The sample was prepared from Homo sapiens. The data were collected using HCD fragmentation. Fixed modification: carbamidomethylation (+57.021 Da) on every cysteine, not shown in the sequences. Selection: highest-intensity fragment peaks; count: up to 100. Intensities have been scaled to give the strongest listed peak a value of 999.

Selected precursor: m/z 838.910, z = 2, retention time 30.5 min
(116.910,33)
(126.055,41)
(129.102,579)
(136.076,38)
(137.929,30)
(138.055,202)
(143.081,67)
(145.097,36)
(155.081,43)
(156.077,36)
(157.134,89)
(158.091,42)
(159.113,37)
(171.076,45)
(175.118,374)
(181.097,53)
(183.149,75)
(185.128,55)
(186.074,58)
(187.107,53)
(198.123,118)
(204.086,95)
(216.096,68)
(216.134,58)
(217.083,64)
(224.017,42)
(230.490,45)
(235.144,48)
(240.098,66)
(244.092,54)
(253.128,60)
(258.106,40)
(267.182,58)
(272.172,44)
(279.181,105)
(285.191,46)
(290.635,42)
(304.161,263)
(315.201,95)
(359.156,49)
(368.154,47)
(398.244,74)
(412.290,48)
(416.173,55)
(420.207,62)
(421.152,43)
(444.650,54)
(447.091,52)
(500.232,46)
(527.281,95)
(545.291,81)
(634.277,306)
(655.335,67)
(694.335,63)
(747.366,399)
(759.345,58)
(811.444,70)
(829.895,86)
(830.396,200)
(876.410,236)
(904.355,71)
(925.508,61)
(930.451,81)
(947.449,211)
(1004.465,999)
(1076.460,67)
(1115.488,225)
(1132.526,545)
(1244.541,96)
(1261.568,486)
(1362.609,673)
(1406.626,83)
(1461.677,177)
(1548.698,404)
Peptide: KSVTEQGAELSNEER
Confidence: 0.99
Mods: none | Theoretical neutral mass: 1675.8013 Da
Identified fragments:
  1004.465 y9
  1362.609 y12
  1132.526 y10
  1261.568 y11
  1548.698 y14
  747.366 y6
  175.118 y1
  634.277 y5
  304.161 y2
  876.410 y7
  1115.488 y10-NH3
  947.449 y8
  830.396 prec-NH3 2+
  1461.677 y13
  198.123 b2-H2O
  1244.541 y11-NH3
  315.201 b3
  527.281 b5-H2O
  829.895 prec-H2O 2+
  545.291 b5
  930.451 b9
  216.096 NE-CO internal
  655.335 b6-H2O
  240.098 EQ-H2O internal
  216.134 b2
  416.173 y3-NH3
  244.092 NE internal
  187.107 SV internal
  359.156 TEQ internal
  158.091 y1-NH3
  258.106 EQ internal
  159.113 SV-CO internal